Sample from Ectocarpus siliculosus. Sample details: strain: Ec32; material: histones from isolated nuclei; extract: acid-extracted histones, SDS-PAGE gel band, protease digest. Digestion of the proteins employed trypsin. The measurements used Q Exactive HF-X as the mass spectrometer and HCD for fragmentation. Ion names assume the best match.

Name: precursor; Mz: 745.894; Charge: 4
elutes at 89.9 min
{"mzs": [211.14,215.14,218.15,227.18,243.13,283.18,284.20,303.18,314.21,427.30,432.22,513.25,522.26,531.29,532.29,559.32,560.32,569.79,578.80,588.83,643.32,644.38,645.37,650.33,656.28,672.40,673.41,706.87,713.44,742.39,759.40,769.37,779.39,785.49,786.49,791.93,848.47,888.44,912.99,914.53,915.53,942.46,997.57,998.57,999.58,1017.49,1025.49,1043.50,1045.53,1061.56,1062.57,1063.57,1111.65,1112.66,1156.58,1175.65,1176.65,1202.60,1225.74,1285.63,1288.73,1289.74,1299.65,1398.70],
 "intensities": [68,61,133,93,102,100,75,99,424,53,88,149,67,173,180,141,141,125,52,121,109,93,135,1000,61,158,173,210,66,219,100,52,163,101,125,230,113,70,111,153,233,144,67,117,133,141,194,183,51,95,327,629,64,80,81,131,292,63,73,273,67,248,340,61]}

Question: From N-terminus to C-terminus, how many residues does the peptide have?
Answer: 27 residues long.

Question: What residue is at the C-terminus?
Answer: Residue: arginine (R).

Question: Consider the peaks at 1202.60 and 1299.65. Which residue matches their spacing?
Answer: It works out to 97.05, which fits proline (P) (residue mass 97.05).

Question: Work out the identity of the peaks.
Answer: 211.14: b2, 215.14: internal TL, 243.13: internal LE, 283.18: internal PGK, 284.20: internal LVA, 303.18: y2, 432.22: y3, 531.29: y4, 644.38: y5, 650.33: y11(2+), 656.28: internal PGKEED, 706.87: y12(2+), 742.39: y13(2+), 759.40: y6, 779.39: b8, 791.93: y14(2+), 848.47: y15(2+), 888.44: y7, 912.99: y16(2+), 942.46: b9, 1017.49: y8, 1025.49: b10-H2O, 1043.50: b10, 1156.58: b11, 1202.60: y10, 1285.63: b12, 1299.65: y11, 1398.70: b13

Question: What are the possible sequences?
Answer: IPPGADVEYTLELVALPGKEEDIVEQR (confidence 0.98)
Looks chimeric with: TVLIM[+15.9949]ELINNIAK/2 at m/z 744.43, with 218.15: y2, 314.21: b3, 559.32: y5, 672.40: y6, 914.53: y8, 1061.56: y9